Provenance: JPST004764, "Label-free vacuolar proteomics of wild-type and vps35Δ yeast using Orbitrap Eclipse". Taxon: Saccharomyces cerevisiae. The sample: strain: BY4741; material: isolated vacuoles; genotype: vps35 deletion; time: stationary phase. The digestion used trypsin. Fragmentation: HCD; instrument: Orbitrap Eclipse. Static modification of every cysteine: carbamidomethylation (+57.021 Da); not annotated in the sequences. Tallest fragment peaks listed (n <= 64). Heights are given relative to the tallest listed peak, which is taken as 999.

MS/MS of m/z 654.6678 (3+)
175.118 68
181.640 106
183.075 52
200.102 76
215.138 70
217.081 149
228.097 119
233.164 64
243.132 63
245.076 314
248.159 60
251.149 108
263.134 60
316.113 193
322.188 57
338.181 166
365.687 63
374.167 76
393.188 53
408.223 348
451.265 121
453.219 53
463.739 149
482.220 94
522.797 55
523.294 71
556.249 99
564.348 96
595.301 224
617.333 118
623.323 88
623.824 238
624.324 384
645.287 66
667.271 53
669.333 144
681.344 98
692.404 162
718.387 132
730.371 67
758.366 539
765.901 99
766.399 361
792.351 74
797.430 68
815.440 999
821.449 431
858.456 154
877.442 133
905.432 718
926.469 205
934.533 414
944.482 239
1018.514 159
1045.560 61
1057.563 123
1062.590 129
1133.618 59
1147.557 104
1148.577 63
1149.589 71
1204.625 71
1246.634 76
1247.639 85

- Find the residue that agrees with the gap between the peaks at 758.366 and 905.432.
  For a gap of 147.066, the match is phenylalanine (F), with residue mass 147.068.

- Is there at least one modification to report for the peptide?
  Modifications to report: none.

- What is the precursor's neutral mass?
  1960.982 Da, calculated as (m/z − 1.00728) × 3.

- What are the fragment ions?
  y7	815.440
b7	905.432
b6	758.366
y7^2	408.223
y8	944.482
b5	595.301
y8-H2O	926.469
b8	1018.514
y8-H2O^2	463.739
internal PTGHYL	669.333
a7	877.442
y6	718.387
y9	1057.563
b2	251.149
b9	1147.557
internal PTGHY	556.249
b4	482.220
y10	1204.625
internal IE-CO	215.138
y7-H2O	797.430
a6	730.371
internal IE	243.132
b3	322.188
b7^2	453.219
internal PTGH	393.188

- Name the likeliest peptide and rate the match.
  IHACLYFIEPTGHYLK [near certain, 99%]